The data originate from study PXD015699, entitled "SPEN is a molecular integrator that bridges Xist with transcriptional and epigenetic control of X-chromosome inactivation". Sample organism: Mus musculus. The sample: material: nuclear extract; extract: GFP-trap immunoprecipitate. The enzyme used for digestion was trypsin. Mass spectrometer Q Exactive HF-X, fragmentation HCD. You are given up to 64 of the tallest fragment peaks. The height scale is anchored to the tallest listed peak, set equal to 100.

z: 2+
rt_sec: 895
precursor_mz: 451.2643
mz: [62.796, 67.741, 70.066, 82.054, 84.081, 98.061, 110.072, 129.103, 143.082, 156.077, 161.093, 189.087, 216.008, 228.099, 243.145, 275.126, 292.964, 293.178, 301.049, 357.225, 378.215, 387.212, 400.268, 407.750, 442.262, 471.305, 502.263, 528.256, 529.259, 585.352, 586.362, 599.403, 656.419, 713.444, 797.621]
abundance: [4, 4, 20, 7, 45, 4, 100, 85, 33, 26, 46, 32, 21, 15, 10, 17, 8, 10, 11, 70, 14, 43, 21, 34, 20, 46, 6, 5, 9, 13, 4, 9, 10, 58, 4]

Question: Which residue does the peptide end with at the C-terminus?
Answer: It is lysine (K).

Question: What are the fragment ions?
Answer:
| m/z | ion |
|---|---|
| 400.268 | y3 |
| 471.305 | y4 |
| 599.403 | y5 |
| 656.419 | y6 |
| 713.444 | y7 |
| 357.225 | y7++ |
| 407.750 | y8++ |
| 189.087 | b2 |
| 502.263 | b6 |
| 378.215 | b8++ |
| 129.103 | y1-H2O |
| 228.099 | b3-H2O |
| 161.093 | a2 |
| 442.262 | precursor-H2O++ |
| 243.145 | GGK internal |
| 70.066 | imm P |
| 84.081 | imm K-NH3 |

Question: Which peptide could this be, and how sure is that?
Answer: STGGKAPRK
ID confidence: 99%

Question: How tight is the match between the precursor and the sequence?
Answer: With a calculated m/z of 451.2643, the error comes to -0.1 ppm.